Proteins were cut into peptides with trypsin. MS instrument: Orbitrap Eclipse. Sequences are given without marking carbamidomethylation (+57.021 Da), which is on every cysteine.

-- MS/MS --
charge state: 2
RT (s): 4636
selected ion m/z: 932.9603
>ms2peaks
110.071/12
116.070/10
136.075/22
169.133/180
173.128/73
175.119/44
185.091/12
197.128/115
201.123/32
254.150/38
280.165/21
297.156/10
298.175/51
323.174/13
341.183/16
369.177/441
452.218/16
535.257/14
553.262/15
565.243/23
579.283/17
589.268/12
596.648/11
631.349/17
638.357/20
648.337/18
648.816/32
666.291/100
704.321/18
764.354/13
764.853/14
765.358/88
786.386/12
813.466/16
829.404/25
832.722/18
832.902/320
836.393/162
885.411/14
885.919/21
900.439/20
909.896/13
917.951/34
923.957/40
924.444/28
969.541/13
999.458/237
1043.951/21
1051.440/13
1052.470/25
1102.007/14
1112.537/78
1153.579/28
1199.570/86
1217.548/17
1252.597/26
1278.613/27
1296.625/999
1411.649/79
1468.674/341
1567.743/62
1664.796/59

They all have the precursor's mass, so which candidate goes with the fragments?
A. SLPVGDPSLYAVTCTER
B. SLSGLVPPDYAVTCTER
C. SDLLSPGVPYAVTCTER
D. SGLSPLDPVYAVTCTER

(A)
How many b and y ions does each candidate match? 17 for A, 10 for B, 7 for C and 6 for D.

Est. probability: 0.99
Fragment matches:
175.119	y(1) +R
565.243	y(4) +CTE
666.291	y(5) +T
765.358	y(6) +V
836.393	y(7) +A
999.458	y(8) +Y
1112.537	y(9) +L
1199.570	y(10) +S
1296.625	y(11) +P
648.816	y(11)²⁺
1411.649	y(12) +D
1468.674	y(13) +G
1567.743	y(14) +V
1664.796	y(15) +P
832.902	y(15)²⁺
201.123	b(2) +SL
298.175	b(3) +P
1278.613	y(11)-H2O
280.165	b(3)-H2O
648.337	b(7)-H2O
173.128	a(2)
923.957	p-H2O²⁺
924.444	p-NH3²⁺
169.133	PV-CO internal
185.091	PS internal
197.128	PV internal
254.150	PVG internal
369.177	PVGD internal
553.262	PVGDPS internal
631.349	PSLYAV internal
136.075	Imm-Y